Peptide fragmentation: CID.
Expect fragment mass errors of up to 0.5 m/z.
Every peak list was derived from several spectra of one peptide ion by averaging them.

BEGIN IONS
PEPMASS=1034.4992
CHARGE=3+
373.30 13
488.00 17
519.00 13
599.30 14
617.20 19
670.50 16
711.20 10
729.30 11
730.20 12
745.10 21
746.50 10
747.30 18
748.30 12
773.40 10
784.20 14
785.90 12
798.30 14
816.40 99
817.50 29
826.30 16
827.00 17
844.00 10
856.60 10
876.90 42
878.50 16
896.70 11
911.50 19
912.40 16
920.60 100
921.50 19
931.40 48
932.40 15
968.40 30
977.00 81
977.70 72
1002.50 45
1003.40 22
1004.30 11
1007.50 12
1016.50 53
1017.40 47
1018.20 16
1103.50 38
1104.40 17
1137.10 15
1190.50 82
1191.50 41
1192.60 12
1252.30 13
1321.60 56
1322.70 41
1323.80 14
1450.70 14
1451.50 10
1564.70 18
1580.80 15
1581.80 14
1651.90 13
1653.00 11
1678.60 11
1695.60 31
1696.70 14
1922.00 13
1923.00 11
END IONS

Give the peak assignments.
y_5 617.20, y_7 816.40, y_8 931.40, y_9 1002.50, y_10 1103.50, y_11 1190.50, y_12 1321.60, y_14 1564.70, y_16++ 876.90, y_17++ 920.60, y_18++ 977.00, y_5-H2O 599.30, y_7-H2O 798.30, y_17-H2O++ 911.50, b_9-H2O 1016.50, y_3 or y_6++ 373.30, y_15++ or b_15++ 826.30, y_18-NH3++ or y_18-H2O++ 968.40, y_13 or b_13 1450.70, y_7 13C 817.50, y_8 13C 932.40, y_9 13C 1003.40, y_10 13C 1104.40, y_11 13C 1191.50, y_12 13C 1322.70

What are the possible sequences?
VESQYEKIGDISTSNEMSTADAKEDLIK 99%

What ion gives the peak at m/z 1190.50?
What appears at m/z 1190.50 is y_11, namely the last 11 residues (STADAKEDLIK), charge 1+.

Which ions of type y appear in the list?
y5, y7, y8, y9, y10, y11, y12, y14, y16, y17 and y18.

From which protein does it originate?
Uncharacterized protein YahO (yahO, P75694), residues 33 to 60.